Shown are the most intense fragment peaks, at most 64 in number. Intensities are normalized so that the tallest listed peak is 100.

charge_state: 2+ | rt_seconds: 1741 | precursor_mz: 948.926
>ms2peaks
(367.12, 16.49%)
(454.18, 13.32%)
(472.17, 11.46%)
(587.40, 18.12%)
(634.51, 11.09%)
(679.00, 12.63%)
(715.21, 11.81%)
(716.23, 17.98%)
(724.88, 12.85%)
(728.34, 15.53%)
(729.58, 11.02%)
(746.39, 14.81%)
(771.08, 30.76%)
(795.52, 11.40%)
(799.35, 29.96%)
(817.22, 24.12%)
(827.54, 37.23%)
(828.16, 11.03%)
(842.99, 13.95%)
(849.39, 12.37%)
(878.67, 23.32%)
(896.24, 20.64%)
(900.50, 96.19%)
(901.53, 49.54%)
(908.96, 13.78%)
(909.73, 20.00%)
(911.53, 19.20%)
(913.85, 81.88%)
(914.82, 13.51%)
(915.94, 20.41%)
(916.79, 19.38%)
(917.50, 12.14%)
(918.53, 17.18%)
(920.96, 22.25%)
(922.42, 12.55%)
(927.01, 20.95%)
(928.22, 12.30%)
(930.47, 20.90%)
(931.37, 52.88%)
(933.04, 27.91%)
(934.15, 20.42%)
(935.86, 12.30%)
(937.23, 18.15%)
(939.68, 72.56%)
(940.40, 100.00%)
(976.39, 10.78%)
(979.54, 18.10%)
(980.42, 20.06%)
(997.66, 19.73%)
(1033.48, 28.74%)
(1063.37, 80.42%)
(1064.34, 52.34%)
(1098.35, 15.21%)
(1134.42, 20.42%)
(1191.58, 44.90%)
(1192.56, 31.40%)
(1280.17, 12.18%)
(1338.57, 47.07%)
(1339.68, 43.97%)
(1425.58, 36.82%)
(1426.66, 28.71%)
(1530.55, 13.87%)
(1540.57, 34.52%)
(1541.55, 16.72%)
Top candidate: QDLN[Deamidated]SFGAYGQQGYGYK (prob. 0.95)
PTMs: deamidation on N4
Formula: C85H117N21O29
Calculated monoisotopic mass: 1895.8326 Da
Matched intensity: 51%
Cleavages seen: 11 of 16
Taxon: Eubacterium limosum
Matched peaks:
| m/z | ion |
|---|---|
| 900.50 | y_8 |
| 1063.37 | y_9 |
| 939.68 | prec-H2O²⁺ |
| 1064.34 | y_9 13C |
| 901.53 | y_8 13C |
| 1338.57 | y_12 |
| 1191.58 | y_11 |
| 1339.68 | y_12 13C |
| 827.54 | y_15²⁺ |
| 1425.58 | y_13 |
| 1540.57 | y_14 |
| 1192.56 | y_11 13C |
| 771.08 | y_14²⁺ |
| 1426.66 | y_13 13C |
| 817.22 | b_8-NH3 |
| 1134.42 | y_10 |
| 980.42 | b_9-NH3 |
| 587.40 | y_5 |
| 1541.55 | y_14 13C |
| 367.12 | y_3 |
| 746.39 | b_7-NH3 |
| 1530.55 | b_14 |
| 454.18 | b_4-H2O |
| 715.21 | y_6 |
| 472.17 | b_4 |

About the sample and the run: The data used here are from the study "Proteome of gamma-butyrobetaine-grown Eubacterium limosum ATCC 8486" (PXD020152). Sampled organism(s): Eubacterium limosum. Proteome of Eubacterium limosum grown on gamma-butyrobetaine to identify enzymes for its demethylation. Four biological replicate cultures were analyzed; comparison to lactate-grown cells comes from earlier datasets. Sample conditions: strain: ATCC 8486; genome: CP019962.1; material: cells; treatment: gamma-butyrobetaine as growth substrate; dose: 50 mM; medium: defined anaerobic low salt medium. The proteins were cleaved with trypsin. These spectra were measured on Orbitrap Fusion. The fragment scans are low resolution (about ±0.5 m/z).